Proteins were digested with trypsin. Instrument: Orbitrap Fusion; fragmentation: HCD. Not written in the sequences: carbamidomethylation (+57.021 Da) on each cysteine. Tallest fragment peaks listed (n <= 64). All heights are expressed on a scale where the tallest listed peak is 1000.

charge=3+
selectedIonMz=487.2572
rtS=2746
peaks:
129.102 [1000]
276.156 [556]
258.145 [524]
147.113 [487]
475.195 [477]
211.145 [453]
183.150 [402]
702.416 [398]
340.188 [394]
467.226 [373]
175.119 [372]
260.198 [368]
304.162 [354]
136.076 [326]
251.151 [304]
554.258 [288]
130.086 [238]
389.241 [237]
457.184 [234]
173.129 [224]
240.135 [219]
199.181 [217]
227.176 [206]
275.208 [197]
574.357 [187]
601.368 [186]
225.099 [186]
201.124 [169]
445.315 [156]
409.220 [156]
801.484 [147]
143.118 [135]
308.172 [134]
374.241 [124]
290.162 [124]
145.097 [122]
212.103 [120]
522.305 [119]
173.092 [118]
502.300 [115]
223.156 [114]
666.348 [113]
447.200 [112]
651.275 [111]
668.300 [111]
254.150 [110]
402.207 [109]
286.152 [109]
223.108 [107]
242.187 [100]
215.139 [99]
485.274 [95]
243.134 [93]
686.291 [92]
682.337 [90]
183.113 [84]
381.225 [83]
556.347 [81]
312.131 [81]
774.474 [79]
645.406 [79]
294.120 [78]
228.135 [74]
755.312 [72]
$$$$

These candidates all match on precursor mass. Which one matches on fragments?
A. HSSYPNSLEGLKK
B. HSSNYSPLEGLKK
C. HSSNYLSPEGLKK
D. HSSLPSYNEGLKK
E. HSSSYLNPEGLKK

A (HSSYPNSLEGLKK).

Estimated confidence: 99%
Peak identities: 129.102 y1-H2O | 130.086 y1-NH3 | 136.076 immonium Y | 147.113 y1 | 225.099 b2 | 275.208 y2 | 294.120 b3-H2O | 312.131 b3 | 445.315 y4 | 447.200 a4 | 457.184 b4-H2O | 475.195 b4 | 556.347 y5-H2O | 574.357 y5 | 686.291 b6 | 755.312 b7-H2O | 774.474 y7